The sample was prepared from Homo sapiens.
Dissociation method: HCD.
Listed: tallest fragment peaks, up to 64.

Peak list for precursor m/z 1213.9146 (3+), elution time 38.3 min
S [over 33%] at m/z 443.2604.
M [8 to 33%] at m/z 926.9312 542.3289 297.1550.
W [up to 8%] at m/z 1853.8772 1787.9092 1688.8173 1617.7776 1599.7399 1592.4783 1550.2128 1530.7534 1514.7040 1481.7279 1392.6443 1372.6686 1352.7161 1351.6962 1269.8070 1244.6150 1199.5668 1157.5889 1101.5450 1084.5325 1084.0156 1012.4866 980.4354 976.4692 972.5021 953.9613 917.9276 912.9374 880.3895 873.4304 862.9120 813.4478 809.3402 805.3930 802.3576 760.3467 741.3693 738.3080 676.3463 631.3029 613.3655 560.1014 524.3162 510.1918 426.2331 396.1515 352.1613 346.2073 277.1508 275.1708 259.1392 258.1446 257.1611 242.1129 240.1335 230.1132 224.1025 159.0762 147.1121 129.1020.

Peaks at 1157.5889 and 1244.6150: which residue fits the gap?
Peak-to-peak difference 87.0261; matches serine (S), residue mass 87.0320.

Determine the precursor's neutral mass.
The calculation (m/z − 1.00728) × 3 returns 3638.722 Da.

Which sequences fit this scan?
GTTQKDEIVEIHEENEVASGTQSGGTEAEAVPAQK
Confidence in the match: 0.99

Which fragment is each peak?
y1 = 147.1121, y2 = 275.1708, y3 = 346.2073, y4 = 443.2604, y5 = 542.3289, y6 = 613.3655, y8 = 813.4478, y12 = 1157.5889, y13 = 1244.6150, y14 = 1372.6686, y16 = 1530.7534, y17 = 1617.7776, y18 = 1688.8173, y19 = 1787.9092, b2 = 159.0762, b6 = 631.3029, b7 = 760.3467, b8 = 873.4304, b9 = 972.5021, b10 = 1101.5450, b12 = 1351.6962, b12++ = 676.3463, b14++ = 805.3930, b16++ = 926.9312, b17++ = 976.4692, b20++ = 1084.0156, y1-H2O = 129.1020, y2-H2O = 257.1611, y2-NH3 = 258.1446, y4-NH3 = 426.2331, y17-H2O = 1599.7399, b3-H2O = 242.1129, b10-NH3 = 1084.5325, b16-H2O++ = 917.9276, internal TQ = 230.1132, internal PAQ = 297.1550, internal HEE = 396.1515, internal HEEN = 510.1918

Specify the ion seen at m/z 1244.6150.
That's y13 at m/z 1244.6150, in other words the last 13 residues (SGGTEAEAVPAQK), charge 1+.